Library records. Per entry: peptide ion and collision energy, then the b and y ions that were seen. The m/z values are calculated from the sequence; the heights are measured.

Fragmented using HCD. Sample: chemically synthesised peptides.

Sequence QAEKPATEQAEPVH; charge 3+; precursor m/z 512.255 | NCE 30
{156.077, 1000} y1+ / {352.198, 860} y3+ / {552.278, 450} y5+ / {680.336, 180} y6+ / {481.241, 170} y4+ / {539.762, 110} y10++ / {1078.516, 100} y10+ / {668.331, 90} y12++ / {200.103, 80} b2+ / {809.379, 80} y7+
{703.849, 70} y13++ / {255.145, 60} y2+ / {910.427, 60} y8+ / {855.421, 50} b8+ / {329.146, 40} b3+ / {625.330, 40} b6+

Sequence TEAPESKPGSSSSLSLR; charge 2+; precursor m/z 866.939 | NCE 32
{990.521, 1000} y10+ / {716.376, 400} y14++ / {751.894, 210} y15++ / {231.098, 130} b2+ / {1205.648, 90} y12+ / {302.135, 80} b3+ / {1431.744, 80} y14+ / {1118.616, 70} y11+ / {603.328, 50} y12++ / {175.119, 40} y1+
{495.764, 40} y10++ / {559.812, 40} y11++ / {893.469, 40} y9+ / {528.230, 30} b5+ / {615.262, 30} b6+ / {743.357, 30} b7+ / {1334.691, 30} y13+ / {662.383, 20} y6+ / {749.415, 20} y7+ / {816.415, 20} y16++
{836.447, 20} y8+ / {375.235, 10} y3+ / {399.187, 10} b4+ / {667.849, 10} y13++ / {840.410, 10} b8+ / {1502.781, 10} y15+

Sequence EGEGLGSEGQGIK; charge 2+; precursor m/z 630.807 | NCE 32
{775.394, 1000} y8+ / {631.341, 684} y6+ / {187.071, 266} b2+ / {945.500, 228} y10+ / {147.113, 190} y1+ / {317.218, 165} y3+ / {502.298, 165} y5+ / {718.373, 165} y7+ / {888.479, 139} y9+ / {260.197, 63} y2+
{316.114, 25} b3+ / {373.135, 25} b4+ / {445.277, 25} y4+ / {1074.543, 25} y11+ / {1131.564, 25} y12+ / {444.743, 13} y9++

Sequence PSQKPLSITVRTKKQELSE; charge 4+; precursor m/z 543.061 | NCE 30
{691.395, 1000} y18+++ / {759.928, 692} y13++ / {864.996, 615} y15++ / {148.060, 539} y1+ / {659.870, 539} y11++ / {235.092, 461} y2+ / {645.718, 385} b17+++ / {577.000, 308} y15+++ / {674.728, 308} b18+++ / {185.092, 154} b2+
{326.195, 154} b6++ / {441.246, 154} b4+ / {538.298, 154} b5+ / {619.698, 154} y16+++ / {716.412, 154} y12++ / {816.470, 154} y14++ / {313.151, 77} b3+ / {608.023, 77} b16+++ / {609.346, 77} y10++ / {662.385, 77} y17+++

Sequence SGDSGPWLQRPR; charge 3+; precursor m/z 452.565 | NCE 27
{548.804, 1000} y9++ / {606.318, 810} y10++ / {634.828, 580} y11++ / {505.288, 440} y8++ / {476.777, 230} y7++ / {145.061, 220} b2+ / {260.088, 120} b3+ / {272.172, 20} y2+ / {335.211, 20} y5++ / {347.120, 20} b4+
{428.251, 20} y6++ / {175.119, 10} y1+

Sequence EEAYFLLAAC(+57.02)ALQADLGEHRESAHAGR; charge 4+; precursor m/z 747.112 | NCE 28
{817.393, 1000} y15++ / {745.035, 920} y21+++ / {707.340, 880} y20+++ / {753.364, 870} y14++ / {873.935, 740} y16++ / {1060.506, 730} y20++ / {1024.988, 680} y19++ / {660.332, 650} y12++ / {909.454, 640} y17++ / {989.469, 640} y18++
{782.729, 580} y22+++ / {683.661, 540} y19+++ / {259.092, 450} b2+ / {717.845, 390} y13++ / {330.130, 380} b3+ / {831.752, 380} y23+++ / {659.982, 370} y18+++ / {1117.048, 290} y21++ / {603.790, 210} y11++ / {510.758, 140} y9++
{493.193, 100} b4+ / {866.429, 80} b7+ / {886.107, 80} y24+++ / {582.959, 70} y16+++ / {640.261, 70} b5+ / {909.786, 70} y25+++ / {575.279, 60} y10++ / {606.638, 60} y17+++ / {1051.996, 50} b19++ / {1173.590, 50} y22++
{545.265, 40} y15+++ / {849.404, 40} b23+++ / {937.467, 40} b8+ / {175.119, 30} y1+ / {442.228, 30} y8++ / {598.306, 30} y6+ / {1008.504, 30} b9+ / {303.178, 20} y3+ / {440.557, 20} y12+++ / {727.348, 20} y7+
{1247.124, 20} y23++ / {502.578, 10} y14+++ / {1020.508, 10} y9+ / {1239.571, 10} b11+ / {1319.656, 10} y12+

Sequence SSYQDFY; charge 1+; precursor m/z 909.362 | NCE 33
{581.220, 1000} b5+ / {329.150, 810} y2+ / {182.081, 714} y1+ / {338.135, 714} b3+ / {466.193, 619} b4+ / {175.071, 428} b2+ / {572.235, 238} y4+ / {728.289, 190} b6+

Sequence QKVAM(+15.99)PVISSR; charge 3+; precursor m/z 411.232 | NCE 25
{462.267, 1000} y4+ / {658.388, 320} y6+ / {349.183, 250} y3+ / {329.698, 140} y6++ / {574.302, 90} b5+ / {561.336, 70} y5+ / {336.181, 60} b6++ / {287.655, 50} b5++ / {385.715, 50} b7++ / {175.119, 30} y1+
{231.637, 20} y4++ / {262.151, 20} y2+ / {427.266, 10} b4+ / {552.316, 10} y10++

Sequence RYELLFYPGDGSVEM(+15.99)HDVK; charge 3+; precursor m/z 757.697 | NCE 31
{822.451, 1000} b6+ / {985.514, 710} b7+ / {675.382, 530} b5+ / {643.788, 490} y12++ / {1286.568, 240} y12+ / {246.181, 200} y2+ / {1189.515, 130} y11+ / {562.298, 120} b4+ / {1017.467, 120} y9+ / {774.345, 110} y6+
{147.113, 100} y1+ / {645.302, 100} y5+ / {725.319, 80} y13++ / {498.267, 70} y4+ / {873.413, 70} y7+ / {509.237, 50} y9++ / {960.445, 50} y8+ / {1132.494, 50} y10+ / {361.208, 40} y3+ / {449.214, 40} b3+
{1254.615, 40} b10+ / {595.261, 30} y11++ / {749.372, 30} b13++ / {1013.454, 30} b17++ / {411.729, 20} b6++ / {566.751, 20} y10++ / {338.195, 10} b5++

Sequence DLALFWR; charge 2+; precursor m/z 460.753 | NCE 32
{692.388, 1000} y5+ / {229.118, 480} b2+ / {621.351, 470} y4+ / {508.267, 400} y3+ / {300.155, 160} b3+ / {175.119, 130} y1+ / {361.198, 100} y2+

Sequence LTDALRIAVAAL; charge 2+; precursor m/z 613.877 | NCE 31
{1024.615, 1000} b10+ / {203.139, 760} y2+ / {953.578, 730} b9+ / {132.102, 520} y1+ / {854.509, 500} b8+ / {1095.652, 420} b11+ / {1012.615, 390} y10+ / {215.139, 300} b2+ / {477.293, 300} b9++ / {427.758, 250} b8++
{512.811, 150} b10++ / {670.388, 150} b6+ / {1113.663, 140} y11+ / {274.176, 120} y3+ / {401.203, 100} b4+ / {713.467, 100} y7+ / {330.166, 80} b3+ / {783.472, 70} b7+ / {897.588, 60} y9+ / {392.240, 50} b7++